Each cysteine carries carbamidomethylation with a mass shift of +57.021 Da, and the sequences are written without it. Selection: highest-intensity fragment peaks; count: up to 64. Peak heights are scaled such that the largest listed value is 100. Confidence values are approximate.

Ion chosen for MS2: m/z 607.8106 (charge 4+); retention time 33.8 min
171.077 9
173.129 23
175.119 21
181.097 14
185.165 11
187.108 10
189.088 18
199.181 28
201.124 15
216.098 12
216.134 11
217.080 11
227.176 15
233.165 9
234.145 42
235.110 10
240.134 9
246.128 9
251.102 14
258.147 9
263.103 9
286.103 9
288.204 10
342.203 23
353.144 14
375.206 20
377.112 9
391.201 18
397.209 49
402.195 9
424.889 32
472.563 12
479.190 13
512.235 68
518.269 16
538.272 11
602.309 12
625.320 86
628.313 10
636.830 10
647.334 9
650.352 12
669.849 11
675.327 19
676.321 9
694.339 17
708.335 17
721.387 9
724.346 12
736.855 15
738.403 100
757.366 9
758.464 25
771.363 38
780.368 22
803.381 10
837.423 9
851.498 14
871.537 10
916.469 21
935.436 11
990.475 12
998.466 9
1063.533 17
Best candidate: FDKFHQLFGTPDGSILIDYSK, very strong
Calculated mass: 2427.2111 Da
Precursor error: +0.9 ppm
Cleavages seen: 13 of 20
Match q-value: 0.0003
Neutral mass: 2427.213 Da
Fragment matches:
y2: 234.145
y3: 397.209
y4: 512.235
y5: 625.320
y6: 738.403
y7: 851.498
b2: 263.103
b3: 391.201
b4: 538.272
b5: 675.327
b6: 803.381
b6++: 402.195
b7: 916.469
b8: 1063.533
y2-H2O: 216.134
b10-H2O++: 602.309
b12-H2O++: 708.335
b13-H2O++: 736.855
b14-H2O++: 780.368
a2: 235.110
a5: 647.334
int. SI-CO: 173.129
int. IL-CO: 199.181
int. SI: 201.124
int. IL: 227.176
int. GSI-H2O: 240.134
int. YS: 251.102
int. GSI: 258.147
int. LID: 342.203

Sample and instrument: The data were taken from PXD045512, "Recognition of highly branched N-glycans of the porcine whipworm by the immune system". The sample derives from Trichuris suis. Protein cleavage by trypsin. The peptides were measured on Q Exactive.